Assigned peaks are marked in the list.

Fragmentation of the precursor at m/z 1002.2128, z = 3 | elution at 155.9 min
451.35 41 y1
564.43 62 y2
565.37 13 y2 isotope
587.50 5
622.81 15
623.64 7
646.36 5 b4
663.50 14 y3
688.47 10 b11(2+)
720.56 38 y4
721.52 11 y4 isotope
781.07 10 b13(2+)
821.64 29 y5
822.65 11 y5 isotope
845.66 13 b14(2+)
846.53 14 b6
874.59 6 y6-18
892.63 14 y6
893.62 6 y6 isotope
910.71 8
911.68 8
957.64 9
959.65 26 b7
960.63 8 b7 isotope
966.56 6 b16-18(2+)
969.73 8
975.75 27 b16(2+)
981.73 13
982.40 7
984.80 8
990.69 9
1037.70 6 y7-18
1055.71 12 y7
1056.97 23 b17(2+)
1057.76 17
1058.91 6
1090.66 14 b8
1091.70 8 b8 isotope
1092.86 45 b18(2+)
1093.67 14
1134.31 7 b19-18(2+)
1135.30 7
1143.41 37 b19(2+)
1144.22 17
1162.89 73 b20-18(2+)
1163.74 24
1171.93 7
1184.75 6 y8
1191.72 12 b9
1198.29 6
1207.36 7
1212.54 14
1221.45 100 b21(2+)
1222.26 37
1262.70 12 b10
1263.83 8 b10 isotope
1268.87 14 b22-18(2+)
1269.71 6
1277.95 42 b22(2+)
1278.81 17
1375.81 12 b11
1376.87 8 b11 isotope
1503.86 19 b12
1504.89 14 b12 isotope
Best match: [TMTpro]-GNVASLIMTALQGEMEYATGVLK[TMTpro]
How sure: firm
Alternatives: none in contention
Chemical formula: C120[13C]14H224N28[15N]4O40S2
Backbone bonds with an ion: 18 of 22
Organism: Homo sapiens

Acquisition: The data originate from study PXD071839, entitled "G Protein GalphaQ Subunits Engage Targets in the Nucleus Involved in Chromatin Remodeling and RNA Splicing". Origin (species): Homo sapiens. Sample details: strain: HEK293A; material: cells; extract: streptavidin pulldown of biotinylated proteins; multiplexed conditions: Galphaq(Q209L)-TurboID, Galphaq(wild type)-TurboID, TurboID-CaaX control. Proteins were cut into peptides with trypsin. Fragmentation was carried out by CID, with Orbitrap Fusion as the instrument. MS2 resolution: low (0.5 m/z tolerance).